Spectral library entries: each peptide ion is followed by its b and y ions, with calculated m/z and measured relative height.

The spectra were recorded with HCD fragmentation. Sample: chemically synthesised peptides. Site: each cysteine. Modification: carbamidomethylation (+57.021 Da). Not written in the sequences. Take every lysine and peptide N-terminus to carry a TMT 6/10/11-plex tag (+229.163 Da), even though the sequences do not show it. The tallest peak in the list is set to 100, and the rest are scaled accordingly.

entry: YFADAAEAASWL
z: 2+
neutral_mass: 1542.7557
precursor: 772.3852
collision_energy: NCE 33
ms2:
  132.102: 3  # y1
  318.181: 50  # y2
  393.234: 9  # b1
  405.213: 6  # y3
  540.302: 11  # b2
  611.339: 13  # b3
  726.366: 70  # b4
  797.403: 99  # b5
  868.440: 100  # b6
  997.483: 89  # b7
  1068.520: 59  # b8
  1139.557: 50  # b9
  1226.589: 44  # b10

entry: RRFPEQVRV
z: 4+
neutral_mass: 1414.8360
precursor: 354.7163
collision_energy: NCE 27
ms2:
  118.086: 6  # y1
  181.462: 21  # b2(3+)
  193.639: 6  # b1(2+)
  230.485: 9  # b3(3+)
  262.836: 6  # b4(3+)
  271.690: 18  # b2(2+)
  274.187: 65  # y2
  305.850: 100  # b5(3+)
  348.536: 35  # b6(3+)
  364.208: 26  # y6(2+)
  373.256: 74  # y3
  381.559: 21  # b7(3+)
  393.750: 6  # b4(2+)
  433.593: 12  # b8(3+)
  458.272: 44  # b5(2+)
  501.314: 88  # y4
  522.301: 26  # b6(2+)
  571.835: 9  # b7(2+)
  630.357: 21  # y5
  727.410: 21  # y6

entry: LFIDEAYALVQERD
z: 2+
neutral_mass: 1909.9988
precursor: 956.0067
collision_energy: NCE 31
ms2:
  290.146: 32  # y2
  343.254: 100  # b1
  490.323: 60  # b2
  603.407: 31  # b3
  718.434: 80  # b4
  759.400: 15  # y6
  847.476: 32  # b5
  889.488: 32  # b13(2+)
  918.513: 35  # b6
  1064.537: 27  # y9
  1081.577: 23  # b7
  1152.614: 35  # b8
  1193.580: 56  # y10
  1265.698: 22  # b9
  1308.607: 48  # y11
  1421.691: 24  # y12
  1568.759: 30  # y13

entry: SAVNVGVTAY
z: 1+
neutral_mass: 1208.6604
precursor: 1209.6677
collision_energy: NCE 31
ms2:
  317.202: 12  # b1
  388.239: 33  # b2
  487.308: 46  # b3
  601.351: 100  # b4
  700.419: 59  # b5
  757.441: 79  # b6
  856.509: 55  # b7
  957.557: 31  # b8
  1028.594: 16  # b9